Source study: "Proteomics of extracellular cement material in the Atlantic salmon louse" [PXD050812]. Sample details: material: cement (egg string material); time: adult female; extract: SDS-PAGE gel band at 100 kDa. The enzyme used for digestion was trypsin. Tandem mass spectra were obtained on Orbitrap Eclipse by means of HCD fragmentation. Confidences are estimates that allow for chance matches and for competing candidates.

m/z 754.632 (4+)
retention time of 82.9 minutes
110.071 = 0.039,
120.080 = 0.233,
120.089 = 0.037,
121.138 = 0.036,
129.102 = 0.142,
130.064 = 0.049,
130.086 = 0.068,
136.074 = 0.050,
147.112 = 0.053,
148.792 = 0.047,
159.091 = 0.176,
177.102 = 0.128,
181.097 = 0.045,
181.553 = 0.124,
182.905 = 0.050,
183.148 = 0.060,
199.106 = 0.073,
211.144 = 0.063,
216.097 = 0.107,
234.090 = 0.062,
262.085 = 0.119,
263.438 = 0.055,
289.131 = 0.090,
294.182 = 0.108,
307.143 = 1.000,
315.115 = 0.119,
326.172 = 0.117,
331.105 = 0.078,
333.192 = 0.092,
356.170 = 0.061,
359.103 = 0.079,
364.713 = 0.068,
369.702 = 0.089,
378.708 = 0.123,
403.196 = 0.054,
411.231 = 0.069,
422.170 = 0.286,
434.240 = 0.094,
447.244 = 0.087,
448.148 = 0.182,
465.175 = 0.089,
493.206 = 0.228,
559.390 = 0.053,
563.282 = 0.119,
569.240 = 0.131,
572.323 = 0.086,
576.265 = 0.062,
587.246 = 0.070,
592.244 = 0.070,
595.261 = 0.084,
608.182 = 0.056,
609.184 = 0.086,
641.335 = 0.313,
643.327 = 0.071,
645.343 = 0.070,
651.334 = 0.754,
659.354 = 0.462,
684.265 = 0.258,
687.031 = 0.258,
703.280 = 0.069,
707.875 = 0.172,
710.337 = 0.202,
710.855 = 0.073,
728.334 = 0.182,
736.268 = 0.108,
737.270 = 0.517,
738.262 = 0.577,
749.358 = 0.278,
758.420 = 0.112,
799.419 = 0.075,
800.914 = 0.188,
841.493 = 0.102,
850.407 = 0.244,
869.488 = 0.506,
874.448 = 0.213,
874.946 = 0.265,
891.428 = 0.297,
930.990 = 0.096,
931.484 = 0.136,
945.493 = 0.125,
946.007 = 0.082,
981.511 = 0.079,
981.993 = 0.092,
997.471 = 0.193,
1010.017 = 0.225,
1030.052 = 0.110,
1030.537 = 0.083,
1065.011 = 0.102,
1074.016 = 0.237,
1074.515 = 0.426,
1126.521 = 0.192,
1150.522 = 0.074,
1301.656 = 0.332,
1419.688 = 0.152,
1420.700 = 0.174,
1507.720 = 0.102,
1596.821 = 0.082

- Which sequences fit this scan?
  KLC[Carbamidomethyl]GLSPLPSTFAHSPPVEFTWETWK
Match confidence: secure
Alternatives: none in contention

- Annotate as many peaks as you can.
  110.071 immonium H, 120.080 immonium F, 129.102 y1-H2O, 130.086 y1-NH3, 147.112 y1, 159.091 immonium W, 294.182 internal-PPV, 326.172 internal-PVE, 333.192 y2, 356.170 internal-FAH, 369.702 b7-H2O(2+), 378.708 b7(2+), 434.240 y3, 563.282 y4, 572.323 b5, 641.335 b6-H2O, 659.354 b6, 749.358 y5, 841.493 a8, 850.407 y6, 869.488 b8, 945.493 b18(2+), 997.471 y7, 1010.017 b19(2+), 1065.011 y18-H2O(2+), 1074.016 y18(2+), 1074.515 y18(2+)+i, 1126.521 y8, 1419.688 y11, 1420.700 y11+i, 1596.821 b15

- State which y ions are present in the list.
  y1, y2, y3, y4, y5, y6, y7, y8, y11 and y18.

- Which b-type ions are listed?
  b5, b6, b7, b8, b15, b18 and b19.

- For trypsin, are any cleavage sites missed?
  After K1; 1 in total.